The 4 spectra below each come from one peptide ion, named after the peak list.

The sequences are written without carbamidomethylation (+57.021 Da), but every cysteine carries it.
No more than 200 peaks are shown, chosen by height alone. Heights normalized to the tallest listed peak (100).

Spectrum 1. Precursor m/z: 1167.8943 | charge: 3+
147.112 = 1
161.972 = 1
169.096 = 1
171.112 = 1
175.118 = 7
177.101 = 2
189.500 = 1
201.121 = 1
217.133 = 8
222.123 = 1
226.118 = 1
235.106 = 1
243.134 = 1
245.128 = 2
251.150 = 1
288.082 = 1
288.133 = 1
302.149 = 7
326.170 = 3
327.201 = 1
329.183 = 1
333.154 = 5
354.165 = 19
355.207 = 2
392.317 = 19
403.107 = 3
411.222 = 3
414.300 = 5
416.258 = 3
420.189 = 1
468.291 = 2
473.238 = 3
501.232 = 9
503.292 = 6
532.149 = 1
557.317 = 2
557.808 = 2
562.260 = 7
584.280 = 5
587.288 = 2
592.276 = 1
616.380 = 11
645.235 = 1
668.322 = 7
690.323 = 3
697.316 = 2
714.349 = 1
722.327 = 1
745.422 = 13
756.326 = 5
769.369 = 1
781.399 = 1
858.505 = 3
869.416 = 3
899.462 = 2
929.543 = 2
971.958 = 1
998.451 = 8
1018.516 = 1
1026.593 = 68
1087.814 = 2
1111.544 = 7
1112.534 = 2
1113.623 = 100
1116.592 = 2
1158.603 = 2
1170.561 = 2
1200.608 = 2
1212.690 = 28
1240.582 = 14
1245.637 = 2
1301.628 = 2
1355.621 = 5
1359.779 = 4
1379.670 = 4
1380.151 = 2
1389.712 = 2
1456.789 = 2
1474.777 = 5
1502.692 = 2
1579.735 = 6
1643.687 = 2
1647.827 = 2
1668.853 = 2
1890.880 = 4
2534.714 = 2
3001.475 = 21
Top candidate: [Gln->pyro-Glu]-QELFPFGPGQGDLELEDGDDFVSPALELSGALR (fairly high, 90%)
Modifications: cyclisation to pyroglutamate on the N-terminus
Intensity explained: 68%
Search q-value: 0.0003
Neutral mass: 3500.661 Da
Fragment assignments:
169.096: internal-PA
175.118: y1
201.121: internal-LS
217.133: internal-FP-CO
243.134: internal-EL
245.128: internal-FP
288.082: internal-DGD
302.149: internal-PFG
326.170: a3
329.183: internal-LSGA
354.165: b3
403.107: internal-DGDD
411.222: internal-PALE
416.258: y4
473.238: a4
501.232: b4
503.292: y5
557.317: y11(2+)
584.280: internal-PFGPGQ
616.380: y6
745.422: y7
858.505: y8
929.543: y9
1026.593: y10
1113.623: y11
1212.690: y12
1359.779: y13
1456.789: y14-H2O
1474.777: y14
1890.880: y18
3001.475: y29

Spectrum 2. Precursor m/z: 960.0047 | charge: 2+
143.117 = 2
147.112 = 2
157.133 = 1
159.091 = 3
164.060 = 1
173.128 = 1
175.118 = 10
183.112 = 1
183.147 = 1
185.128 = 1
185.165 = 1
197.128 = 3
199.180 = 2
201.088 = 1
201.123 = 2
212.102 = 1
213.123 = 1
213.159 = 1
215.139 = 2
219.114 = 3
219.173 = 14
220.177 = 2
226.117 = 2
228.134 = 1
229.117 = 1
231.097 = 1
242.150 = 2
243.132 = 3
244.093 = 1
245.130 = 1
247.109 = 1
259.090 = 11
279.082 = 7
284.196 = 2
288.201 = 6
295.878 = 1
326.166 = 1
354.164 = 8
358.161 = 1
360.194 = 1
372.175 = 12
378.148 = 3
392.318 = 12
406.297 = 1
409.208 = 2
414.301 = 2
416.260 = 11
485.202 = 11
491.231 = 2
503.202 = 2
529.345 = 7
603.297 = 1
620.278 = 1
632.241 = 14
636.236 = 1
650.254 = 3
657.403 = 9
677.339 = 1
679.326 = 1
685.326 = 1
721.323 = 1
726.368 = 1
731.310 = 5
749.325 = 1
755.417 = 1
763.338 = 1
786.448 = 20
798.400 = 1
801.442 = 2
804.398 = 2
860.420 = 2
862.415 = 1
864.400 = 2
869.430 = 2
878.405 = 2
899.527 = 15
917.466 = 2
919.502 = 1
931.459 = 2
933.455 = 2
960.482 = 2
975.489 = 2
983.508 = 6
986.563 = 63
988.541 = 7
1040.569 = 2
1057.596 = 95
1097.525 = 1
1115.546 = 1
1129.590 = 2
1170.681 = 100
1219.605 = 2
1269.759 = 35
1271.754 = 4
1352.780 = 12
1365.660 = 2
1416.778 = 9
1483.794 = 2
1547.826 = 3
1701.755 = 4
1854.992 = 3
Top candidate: EELMM[Oxidation]VLASLEQLQIR (high, 99%)
Modifications: oxidation on M5
Intensity explained: 80%
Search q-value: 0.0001
Neutral mass: 1917.995 Da
Fragment assignments:
157.133: internal-LA-CO
173.128: internal-SL-CO
175.118: y1
183.112: internal-SL-H2O
185.128: internal-LA
185.165: internal-VL-CO
201.123: internal-SL
213.159: internal-VL
215.139: internal-EL-CO
219.114: internal-M[Oxidation]V-CO
231.097: a2
242.150: internal-QL
243.132: internal-EL
245.130: internal-LM
247.109: internal-M[Oxidation]V
259.090: b2
279.082: internal-MM[Oxidation]
284.196: internal-VLA
288.201: y2
354.164: b3-H2O
360.194: internal-M[Oxidation]VL
372.175: b3
378.148: internal-MM[Oxidation]V
416.260: y3
485.202: b4-H2O
491.231: internal-LMM[Oxidation]V
529.345: y4
632.241: b5-H2O
650.254: b5
657.403: y5
685.326: b6-CH4SO
721.323: a6
731.310: b6-H2O
749.325: b6
786.448: y6
798.400: b7-CH4SO
862.415: b7
899.527: y7
986.563: y8
1040.569: y9-NH3
1057.596: y9
1115.546: b10-H2O
1170.681: y10
1269.759: y11
1352.780: y12-CH4SO
1416.778: y12
1547.826: y13

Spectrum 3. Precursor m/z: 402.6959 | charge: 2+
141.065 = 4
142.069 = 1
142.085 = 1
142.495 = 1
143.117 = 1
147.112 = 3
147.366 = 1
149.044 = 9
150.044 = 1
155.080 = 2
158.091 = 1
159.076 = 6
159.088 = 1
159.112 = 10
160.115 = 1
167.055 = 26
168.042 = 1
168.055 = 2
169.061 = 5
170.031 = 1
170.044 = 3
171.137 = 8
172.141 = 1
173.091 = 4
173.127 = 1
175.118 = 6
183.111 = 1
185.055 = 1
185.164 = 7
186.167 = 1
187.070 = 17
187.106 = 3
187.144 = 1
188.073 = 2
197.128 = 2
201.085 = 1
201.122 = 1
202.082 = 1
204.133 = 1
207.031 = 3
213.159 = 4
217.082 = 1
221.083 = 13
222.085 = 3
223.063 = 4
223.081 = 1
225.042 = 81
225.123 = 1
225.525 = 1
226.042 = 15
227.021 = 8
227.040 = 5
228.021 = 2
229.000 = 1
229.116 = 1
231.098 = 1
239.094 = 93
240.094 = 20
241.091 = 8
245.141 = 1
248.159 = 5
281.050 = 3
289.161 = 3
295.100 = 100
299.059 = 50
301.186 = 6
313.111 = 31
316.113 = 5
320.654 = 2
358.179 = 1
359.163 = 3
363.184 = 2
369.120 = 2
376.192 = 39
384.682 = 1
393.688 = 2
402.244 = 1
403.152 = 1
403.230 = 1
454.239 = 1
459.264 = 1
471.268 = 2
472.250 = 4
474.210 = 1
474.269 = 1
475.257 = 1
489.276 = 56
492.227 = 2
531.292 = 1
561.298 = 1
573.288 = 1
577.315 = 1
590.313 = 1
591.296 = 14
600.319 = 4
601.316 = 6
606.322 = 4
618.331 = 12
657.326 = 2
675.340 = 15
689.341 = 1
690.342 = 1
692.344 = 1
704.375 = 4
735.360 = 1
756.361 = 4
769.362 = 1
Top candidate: [Acetyl]-SGELSNR (high, 99%)
Modifications: acetylation on the N-terminus
Intensity explained: 21%
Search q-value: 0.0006
Neutral mass: 803.377 Da
Fragment assignments:
158.091: y1-NH3
159.076: a2
169.061: b2-H2O
175.118: y1
187.070: b2
188.073: b2 M+1
245.141: y4(2+)
289.161: y2
316.113: b3
358.179: y3-H2O
359.163: y3-NH3
376.192: y3
393.688: prec-H2O(2+)
471.268: y4-H2O
472.250: y4-NH3
489.276: y4
657.326: y6-H2O
675.340: y6

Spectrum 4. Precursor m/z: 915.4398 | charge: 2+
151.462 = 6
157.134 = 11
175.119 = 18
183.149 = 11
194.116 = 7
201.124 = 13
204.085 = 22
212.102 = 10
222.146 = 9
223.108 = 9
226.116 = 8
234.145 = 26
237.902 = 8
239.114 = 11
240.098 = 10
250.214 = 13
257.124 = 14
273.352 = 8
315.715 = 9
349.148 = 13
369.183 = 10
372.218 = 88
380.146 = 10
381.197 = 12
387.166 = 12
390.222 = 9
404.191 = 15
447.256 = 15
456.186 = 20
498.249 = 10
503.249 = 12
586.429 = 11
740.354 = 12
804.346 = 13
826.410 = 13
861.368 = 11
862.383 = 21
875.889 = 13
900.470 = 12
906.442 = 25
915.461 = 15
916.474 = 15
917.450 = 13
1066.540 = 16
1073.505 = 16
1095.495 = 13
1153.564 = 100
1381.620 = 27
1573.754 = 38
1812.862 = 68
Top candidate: QQFCISDVIYENVSK (fairly high, 90%)
Modifications: only the fixed ones
Intensity explained: 33%
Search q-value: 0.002
Neutral mass: 1828.865 Da
Fragment assignments:
234.145: y2
239.114: b2-H2O
240.098: b2-NH3
257.124: b2
387.166: b3-NH3
404.191: b3
447.256: y4
906.442: prec-H2O(2+)
1066.540: y9
1073.505: b9-H2O
1153.564: y10
1573.754: y13

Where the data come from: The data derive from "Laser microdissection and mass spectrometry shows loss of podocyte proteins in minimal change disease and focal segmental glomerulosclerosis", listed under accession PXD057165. Sample origin: Homo sapiens. The proteins were cleaved with trypsin. Acquisition was done on Q Exactive.